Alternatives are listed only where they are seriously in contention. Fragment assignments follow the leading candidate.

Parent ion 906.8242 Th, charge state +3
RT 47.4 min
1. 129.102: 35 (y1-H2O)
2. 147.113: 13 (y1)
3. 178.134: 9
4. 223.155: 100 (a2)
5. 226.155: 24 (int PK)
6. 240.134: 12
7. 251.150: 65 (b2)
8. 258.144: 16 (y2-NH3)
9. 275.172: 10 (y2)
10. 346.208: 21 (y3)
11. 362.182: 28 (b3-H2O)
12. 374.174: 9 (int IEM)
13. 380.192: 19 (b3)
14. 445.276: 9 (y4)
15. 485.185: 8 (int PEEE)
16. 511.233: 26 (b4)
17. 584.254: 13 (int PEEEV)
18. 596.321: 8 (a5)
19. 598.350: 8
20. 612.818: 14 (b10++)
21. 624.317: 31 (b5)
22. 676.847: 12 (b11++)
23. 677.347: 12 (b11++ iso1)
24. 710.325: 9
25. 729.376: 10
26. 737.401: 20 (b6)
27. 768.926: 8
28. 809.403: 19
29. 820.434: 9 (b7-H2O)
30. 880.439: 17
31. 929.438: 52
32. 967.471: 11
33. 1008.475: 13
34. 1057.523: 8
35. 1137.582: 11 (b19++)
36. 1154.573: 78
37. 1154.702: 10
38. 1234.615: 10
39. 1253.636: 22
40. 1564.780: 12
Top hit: HIEMILTEKEQIVPKPEEEVAQK
Posterior probability: 0.99
Elemental formula: C120H200N30O39S | Theoretical neutral mass: 2717.4310 Da | Bonds covered: 11 of 22 | Taxon: Homo sapiens | Precursor neutral mass: 2717.451 Da

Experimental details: Sample source (organism): Homo sapiens. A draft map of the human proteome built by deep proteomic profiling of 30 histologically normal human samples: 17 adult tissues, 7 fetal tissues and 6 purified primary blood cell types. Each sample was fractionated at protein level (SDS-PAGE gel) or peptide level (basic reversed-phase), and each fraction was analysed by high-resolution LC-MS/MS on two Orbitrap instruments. Sample conditions: clinical group: histologically normal; time: fetal; material: liver; extract: basic reversed-phase peptide fractionation; method: basic reversed-phase fractionation, LTQ Orbitrap Elite; fraction: 07. Dissociation method: HCD.